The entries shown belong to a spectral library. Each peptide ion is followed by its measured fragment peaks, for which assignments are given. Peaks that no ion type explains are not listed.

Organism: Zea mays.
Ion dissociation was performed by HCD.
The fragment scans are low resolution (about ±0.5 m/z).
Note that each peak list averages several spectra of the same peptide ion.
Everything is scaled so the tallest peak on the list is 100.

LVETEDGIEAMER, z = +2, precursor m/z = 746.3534
(443.32, 8%) b4
(635.38, 70%) y5
(805.47, 100%) y7
(806.46, 30%) y7 iso1
(903.50, 6%) y8-NH3
(920.51, 82%) y8
(1049.54, 51%) y9
(1050.56, 25%) y9 iso1
(1150.57, 81%) y10
(1261.59, 28%) y11-H2O
(1279.61, 87%) y11
(1280.57, 44%) y11 iso1
ID confidence: 0.99

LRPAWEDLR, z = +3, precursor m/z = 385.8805
(159.14, 71%) Imm-W
(175.16, 43%) y1
(253.18, 57%) b2-NH3
(270.21, 22%) b2
(288.24, 100%) y2
(403.26, 22%) y3
(404.32, 6%) y3 iso1
(438.37, 35%) b4
(439.41, 9%) b4 iso1
(514.31, 8%) y4-H2O
(532.45, 13%) y4
(624.52, 12%) b5
ID confidence: 0.99